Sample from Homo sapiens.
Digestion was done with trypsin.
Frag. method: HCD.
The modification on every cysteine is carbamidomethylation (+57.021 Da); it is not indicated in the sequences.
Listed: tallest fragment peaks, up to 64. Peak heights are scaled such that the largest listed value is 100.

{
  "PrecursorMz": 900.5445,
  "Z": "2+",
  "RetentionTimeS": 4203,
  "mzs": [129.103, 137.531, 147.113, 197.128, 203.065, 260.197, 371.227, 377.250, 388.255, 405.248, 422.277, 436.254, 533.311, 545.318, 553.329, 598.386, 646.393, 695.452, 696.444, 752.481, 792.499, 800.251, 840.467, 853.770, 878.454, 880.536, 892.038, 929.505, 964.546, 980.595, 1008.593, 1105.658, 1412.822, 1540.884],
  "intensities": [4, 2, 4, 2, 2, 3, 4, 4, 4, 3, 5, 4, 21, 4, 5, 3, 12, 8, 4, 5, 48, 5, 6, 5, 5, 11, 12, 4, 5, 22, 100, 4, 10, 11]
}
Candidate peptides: {"VR(+28.03)INLQQQPPPLQIK": 0.80}
Observed mass: 1799.074 Da
Peak assignments: 129.103: y1-H2O, 147.113: y1, 260.197: y2, 371.227: y3-NH3, 388.255: y3, 405.248: int(PPPL), 436.254: int(PPLQ), 533.311: int(PPPLQ), 553.329: b9++, 598.386: y5, 646.393: int(PPPLQI), 695.452: y6, 752.481: b6, 792.499: y7, 880.536: b7, 892.038: prec-NH3++, 980.595: a8, 1008.593: b8, 1105.658: b9, 1412.822: b12, 1540.884: b13